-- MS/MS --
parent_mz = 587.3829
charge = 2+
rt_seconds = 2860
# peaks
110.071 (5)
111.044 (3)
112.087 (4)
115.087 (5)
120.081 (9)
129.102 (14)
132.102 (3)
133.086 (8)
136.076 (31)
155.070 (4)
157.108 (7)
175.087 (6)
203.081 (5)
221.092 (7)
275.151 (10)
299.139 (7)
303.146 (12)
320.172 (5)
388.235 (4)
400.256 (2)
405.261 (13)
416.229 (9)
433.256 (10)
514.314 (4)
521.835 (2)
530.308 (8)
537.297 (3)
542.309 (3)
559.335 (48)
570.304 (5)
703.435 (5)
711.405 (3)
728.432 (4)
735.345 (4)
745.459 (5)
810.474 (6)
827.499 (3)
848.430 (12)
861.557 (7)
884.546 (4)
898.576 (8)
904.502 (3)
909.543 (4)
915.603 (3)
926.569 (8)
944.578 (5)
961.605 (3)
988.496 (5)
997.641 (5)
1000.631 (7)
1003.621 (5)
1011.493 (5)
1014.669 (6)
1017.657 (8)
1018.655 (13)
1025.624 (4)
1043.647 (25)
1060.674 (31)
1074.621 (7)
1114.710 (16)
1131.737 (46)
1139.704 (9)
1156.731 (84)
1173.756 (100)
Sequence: RRYLRVVVL 0.90
Modified residues: none
Calculated mass: 1172.7506 Da
Precursor error: +0.6 ppm
Intensity explained: 25%
Cleavages seen: 4 of 8
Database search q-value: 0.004
Fragment matches: y1 (132.102), y7 (861.557), y8 (1017.657), b5 (745.459), b8²⁺ (521.835), y8-NH3 (1000.631), b5-NH3 (728.432), b6-NH3 (827.499), b7-NH3 (926.569), precursor (1173.756), imm. R-NH3 (112.087), imm. Y (136.076)

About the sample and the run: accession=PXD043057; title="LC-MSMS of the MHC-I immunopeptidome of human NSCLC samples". Organism of origin: Homo sapiens. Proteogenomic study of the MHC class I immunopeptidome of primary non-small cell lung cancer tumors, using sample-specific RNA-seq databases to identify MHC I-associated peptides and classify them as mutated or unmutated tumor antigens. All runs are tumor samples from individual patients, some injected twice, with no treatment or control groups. Sample conditions: material: lung tumor tissue; clinical group: non-small cell lung carcinoma; extract: MHC class I immunoprecipitation (W6/32), eluted peptides. Prep note: protease digestion skipped. What were the spectra measured on? orbitrap.